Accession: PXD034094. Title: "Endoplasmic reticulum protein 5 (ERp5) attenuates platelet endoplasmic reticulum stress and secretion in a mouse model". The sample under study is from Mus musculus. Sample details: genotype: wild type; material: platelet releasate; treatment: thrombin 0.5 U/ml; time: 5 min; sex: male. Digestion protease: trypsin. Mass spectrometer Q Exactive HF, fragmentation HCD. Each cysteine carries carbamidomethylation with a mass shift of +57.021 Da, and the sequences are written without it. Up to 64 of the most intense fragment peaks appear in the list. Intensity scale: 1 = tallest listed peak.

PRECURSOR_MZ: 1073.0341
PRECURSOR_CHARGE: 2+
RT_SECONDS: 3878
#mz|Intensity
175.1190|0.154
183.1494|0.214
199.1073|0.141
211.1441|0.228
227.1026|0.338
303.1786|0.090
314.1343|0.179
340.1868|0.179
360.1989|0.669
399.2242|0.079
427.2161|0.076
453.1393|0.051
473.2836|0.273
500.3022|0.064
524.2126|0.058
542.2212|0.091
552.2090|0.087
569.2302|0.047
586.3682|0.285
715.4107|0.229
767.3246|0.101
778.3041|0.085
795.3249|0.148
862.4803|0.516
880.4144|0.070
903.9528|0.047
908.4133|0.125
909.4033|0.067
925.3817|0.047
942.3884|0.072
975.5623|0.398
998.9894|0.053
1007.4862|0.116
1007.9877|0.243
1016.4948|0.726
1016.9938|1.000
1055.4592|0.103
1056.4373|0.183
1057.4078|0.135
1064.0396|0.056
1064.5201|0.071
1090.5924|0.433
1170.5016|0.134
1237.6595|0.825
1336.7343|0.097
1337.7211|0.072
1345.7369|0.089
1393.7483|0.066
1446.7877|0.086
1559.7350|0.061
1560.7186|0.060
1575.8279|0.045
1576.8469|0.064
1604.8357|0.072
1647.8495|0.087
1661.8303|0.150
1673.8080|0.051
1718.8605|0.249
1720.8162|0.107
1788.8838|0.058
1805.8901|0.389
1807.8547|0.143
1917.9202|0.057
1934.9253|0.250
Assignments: y20 2+ isotope 1016.9938 | y11 1237.6595 | y20 2+ 1016.4948 | y4 360.1989 | y8 862.4803 | y10 1090.5924 | y9 975.5623 | y18 1805.8901 | internal-PE 227.1026 | y6 586.3682 | y5 473.2836 | y19 1934.9253 | y17 1718.8605 | y20-NH3 2+ 1007.9877 | y7 715.4107 | b2 211.1441 | a2 183.1494 | internal-PES 314.1343 | b3 340.1868 | y1 175.1190 | y16 1661.8303 | internal-PE-CO 199.1073 | b12 1170.5016 | b10 908.4133 | y20-H2O 2+ 1007.4862 | y12 1336.7343 | y3 303.1786 | a4 399.2242 | b4 427.2161 | prec-NH3 2+ 1064.5201 | a10 880.4144 | y13 1393.7483 | prec-H2O 2+ 1064.0396
Best hit: IPESGGD[-18.0106]NGVFDIFELIGGAR [0.85]
Error: -0.1 ppm
Intensity explained: 78%
Cleavages seen: 17 of 20
Protein's organism: Mus musculus
Neutral mass: 2144.054 Da
Order not shown by the fragments: G6-N8, G19-A20